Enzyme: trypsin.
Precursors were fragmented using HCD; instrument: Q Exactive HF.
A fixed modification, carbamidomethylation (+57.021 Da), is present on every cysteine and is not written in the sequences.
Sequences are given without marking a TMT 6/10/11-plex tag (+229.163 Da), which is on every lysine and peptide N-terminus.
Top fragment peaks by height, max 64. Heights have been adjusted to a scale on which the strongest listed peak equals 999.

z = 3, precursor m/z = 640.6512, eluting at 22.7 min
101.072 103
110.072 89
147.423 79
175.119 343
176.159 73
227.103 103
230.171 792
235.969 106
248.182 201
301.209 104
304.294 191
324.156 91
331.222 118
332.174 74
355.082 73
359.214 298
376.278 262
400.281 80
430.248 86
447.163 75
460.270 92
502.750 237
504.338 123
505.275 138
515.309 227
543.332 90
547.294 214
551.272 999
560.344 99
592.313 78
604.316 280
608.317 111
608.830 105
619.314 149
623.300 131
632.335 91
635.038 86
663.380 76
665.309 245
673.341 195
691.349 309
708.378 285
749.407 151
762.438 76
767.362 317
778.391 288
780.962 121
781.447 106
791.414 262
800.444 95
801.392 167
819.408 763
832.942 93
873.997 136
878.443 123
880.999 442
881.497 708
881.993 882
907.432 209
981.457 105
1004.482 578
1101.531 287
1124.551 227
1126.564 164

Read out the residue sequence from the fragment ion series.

The precursor at m/z 640.6512 with charge 3+ has a neutral mass of 1918.932 Da.

y series, C-terminal residue first, counted from water plus a proton (19.018):
y1 175.119: +156.101 = R
y 505.275: +330.156 = a stretch of undetermined residues
y 665.309: +160.034 = C(+57.02)
y 778.391: +113.082 = L/I
y 907.432: +129.041 = E
y 1004.482: +97.050 = P
y 1101.531: +97.049 = P
From the end of the y ladder to the whole peptide (MH+): 818.41 = a stretch of undetermined residues

b ions, from the N-terminus, starting at a proton (1.007):
b1 359.214: +358.207 = E with the terminal +229.16
b3 547.294: +188.080 = perhaps G + M, or S + T (order unknown)
b4 604.316: +57.022 = G
b5 691.349: +87.033 = S
b6 819.408: +128.059 = Q

Reading, N- to C-terminus: E<188.080>GSQPPELC<330.156>R (unresolved stretches are given as masses). L = Leu or Ile.

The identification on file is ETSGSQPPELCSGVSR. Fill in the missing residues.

Gap 188.080 -> TS (188.080)
Gap 330.156 -> SGVS (330.154)
Total: 1918.926 Da calculated, 1918.932 Da from the precursor.

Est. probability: 0.99
Ion assignments: {"immonium Q": 101.072, "y1": 175.119, "int PE": 227.103, "intact tag": 230.171, "int PPE": 324.156, "a1": 331.222, "b1": 359.214, "y9^2": 502.750, "y5": 505.275, "b3": 547.294, "y10^2": 551.272, "b4": 604.316, "y6": 665.309, "b5-H2O": 673.341, "b5": 691.349, "y7": 778.391, "a6": 791.414, "b6-H2O": 801.392, "b6": 819.408, "y8": 907.432, "y9": 1004.482, "y10": 1101.531, "b9-H2O": 1124.551}